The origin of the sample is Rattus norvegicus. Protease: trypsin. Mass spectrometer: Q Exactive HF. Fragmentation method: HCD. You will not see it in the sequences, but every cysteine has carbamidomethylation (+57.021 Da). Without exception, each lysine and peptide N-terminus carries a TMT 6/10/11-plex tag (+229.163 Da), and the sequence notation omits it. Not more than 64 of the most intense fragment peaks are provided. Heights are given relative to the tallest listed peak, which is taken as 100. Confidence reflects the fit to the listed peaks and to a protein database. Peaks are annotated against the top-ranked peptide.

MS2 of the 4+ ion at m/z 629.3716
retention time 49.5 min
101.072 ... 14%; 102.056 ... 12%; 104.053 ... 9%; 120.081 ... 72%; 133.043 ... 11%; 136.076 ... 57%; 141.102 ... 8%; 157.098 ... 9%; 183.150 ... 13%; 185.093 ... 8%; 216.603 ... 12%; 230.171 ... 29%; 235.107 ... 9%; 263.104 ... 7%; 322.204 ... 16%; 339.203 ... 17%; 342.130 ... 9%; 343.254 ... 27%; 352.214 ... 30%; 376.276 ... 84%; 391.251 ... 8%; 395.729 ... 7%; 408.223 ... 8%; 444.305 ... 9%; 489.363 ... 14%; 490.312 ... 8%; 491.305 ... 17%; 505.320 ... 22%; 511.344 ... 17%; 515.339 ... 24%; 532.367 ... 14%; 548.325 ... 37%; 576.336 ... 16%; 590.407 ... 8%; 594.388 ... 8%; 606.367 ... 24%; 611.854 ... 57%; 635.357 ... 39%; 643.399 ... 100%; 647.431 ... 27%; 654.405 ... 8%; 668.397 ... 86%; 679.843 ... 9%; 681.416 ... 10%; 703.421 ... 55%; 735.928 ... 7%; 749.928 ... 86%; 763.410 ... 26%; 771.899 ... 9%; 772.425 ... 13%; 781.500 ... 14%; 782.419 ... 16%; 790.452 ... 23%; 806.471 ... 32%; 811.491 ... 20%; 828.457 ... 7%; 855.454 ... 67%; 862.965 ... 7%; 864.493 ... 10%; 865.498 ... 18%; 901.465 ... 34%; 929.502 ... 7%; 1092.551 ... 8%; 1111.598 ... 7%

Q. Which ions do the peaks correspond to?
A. 376.276 -> y1 +K | 505.320 -> y2 +E | 606.367 -> y3 +T | 703.421 -> y4 +P | 352.214 -> y4^2+ | 790.452 -> y5 +S | 395.729 -> y5^2+ | 576.336 -> b8^2+ | 611.854 -> b9^2+ +A | 668.397 -> b10^2+ +I | 749.928 -> b11^2+ +Y | 806.471 -> b12^2+ +L | 102.056 -> imm. E | 136.076 -> imm. Y | 230.171 -> intact tag

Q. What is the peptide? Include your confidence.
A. REPIPSLEAIYLLSPTEK (99%)
Another precursor seems to contribute: IPATCEPIQSVYFFSGDK [z=4] - 491.305 -> y2 | 511.344 -> b3 | 548.325 -> y3 | 635.357 -> y4 | 772.425 -> b5 | 901.465 -> b6 | 1092.551 -> y7 | 1111.598 -> b8